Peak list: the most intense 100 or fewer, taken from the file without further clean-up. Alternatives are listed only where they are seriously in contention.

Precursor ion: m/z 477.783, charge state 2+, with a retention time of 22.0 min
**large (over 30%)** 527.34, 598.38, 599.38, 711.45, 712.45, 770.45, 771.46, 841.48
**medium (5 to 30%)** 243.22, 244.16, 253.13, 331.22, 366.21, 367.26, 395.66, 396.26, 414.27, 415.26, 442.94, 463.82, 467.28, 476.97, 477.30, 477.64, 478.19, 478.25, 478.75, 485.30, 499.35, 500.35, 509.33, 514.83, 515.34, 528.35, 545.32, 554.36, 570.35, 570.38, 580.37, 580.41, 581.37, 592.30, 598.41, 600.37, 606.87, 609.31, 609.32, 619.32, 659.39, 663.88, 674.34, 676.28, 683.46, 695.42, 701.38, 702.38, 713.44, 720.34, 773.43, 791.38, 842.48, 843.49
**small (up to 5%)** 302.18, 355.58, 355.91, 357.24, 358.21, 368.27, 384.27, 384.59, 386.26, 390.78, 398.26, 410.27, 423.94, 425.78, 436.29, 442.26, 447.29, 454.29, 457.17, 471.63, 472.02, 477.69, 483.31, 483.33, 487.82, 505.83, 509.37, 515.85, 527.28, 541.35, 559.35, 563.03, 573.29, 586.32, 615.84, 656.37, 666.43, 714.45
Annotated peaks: [(598.38, "b6"), (711.45, "b7"), (527.34, "y5"), (841.48, "y8"), (712.45, "b7 13C"), (770.45, "y7"), (244.16, "y2"), (842.48, "y8 13C"), (414.27, "y4"), (683.46, "a7"), (528.35, "y5 13C"), (580.37, "b6-H2O"), (509.33, "y5-H2O"), (570.35, "a6"), (415.26, "y4 13C"), (357.24, "y3"), (541.35, "b5"), (410.27, "b4-H2O")]
Likeliest peptide: IAKDLGLQP, probability 0.70; else LAGDKLLPQ, probability 0.20; else ELINKLQP, probability 0.05
Another sequence also explains some of the peaks.

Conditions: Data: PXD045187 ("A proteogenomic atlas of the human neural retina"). Material from Homo sapiens was analysed. Sample details: material: neural retina; clinical group: healthy (no visual impairment). The protease here was chymotrypsin. Mass spectrometer used: timsTOF Pro 2. Fragment tolerance: 0.5 m/z.